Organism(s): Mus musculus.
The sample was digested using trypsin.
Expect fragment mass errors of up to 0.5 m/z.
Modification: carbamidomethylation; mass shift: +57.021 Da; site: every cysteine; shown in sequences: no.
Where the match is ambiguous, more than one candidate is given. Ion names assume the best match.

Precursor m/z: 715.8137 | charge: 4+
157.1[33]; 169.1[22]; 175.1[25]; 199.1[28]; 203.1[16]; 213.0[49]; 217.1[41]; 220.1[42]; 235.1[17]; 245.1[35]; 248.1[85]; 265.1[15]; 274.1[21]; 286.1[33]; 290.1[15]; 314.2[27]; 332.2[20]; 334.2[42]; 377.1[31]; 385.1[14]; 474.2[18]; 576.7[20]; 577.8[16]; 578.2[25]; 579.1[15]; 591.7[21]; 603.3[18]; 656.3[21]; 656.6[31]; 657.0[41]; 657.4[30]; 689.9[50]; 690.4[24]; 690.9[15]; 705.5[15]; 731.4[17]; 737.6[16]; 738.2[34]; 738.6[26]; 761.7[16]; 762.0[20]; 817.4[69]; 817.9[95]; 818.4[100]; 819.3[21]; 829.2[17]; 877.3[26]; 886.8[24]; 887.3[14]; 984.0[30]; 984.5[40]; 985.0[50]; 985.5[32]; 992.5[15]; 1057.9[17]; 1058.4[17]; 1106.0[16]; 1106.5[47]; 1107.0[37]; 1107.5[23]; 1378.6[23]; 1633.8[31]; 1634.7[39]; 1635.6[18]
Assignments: 248.1 -> b2, 817.4 -> y14^2, 689.9 -> y11^2, 220.1 -> a2, 1634.7 -> y14 M+1, 157.1 -> y1-H2O, 656.6 -> y17^3, 1633.8 -> y14, 377.1 -> b3, 984.0 -> y17^2, 175.1 -> y1, 1378.6 -> y11, 576.7 -> y9^2, 474.2 -> y4, 603.3 -> y5, 1057.9 -> y18^2, 731.4 -> y6, 1106.0 -> y19^2, 761.7 -> y20^3, 290.1 -> b5^2, 705.5 -> y18^3, 992.5 -> y8
Best hit: SCESDAPFPVHPGTPECCTKEGLER
Match confidence: confident
Modifications: only the fixed ones
Intensity explained: 35%
Cleavages seen: 14 of 24
Protein match: Vitamin D-binding protein (Gc, P21614)
Species: Mus musculus
Observed mass: 2859.226 Da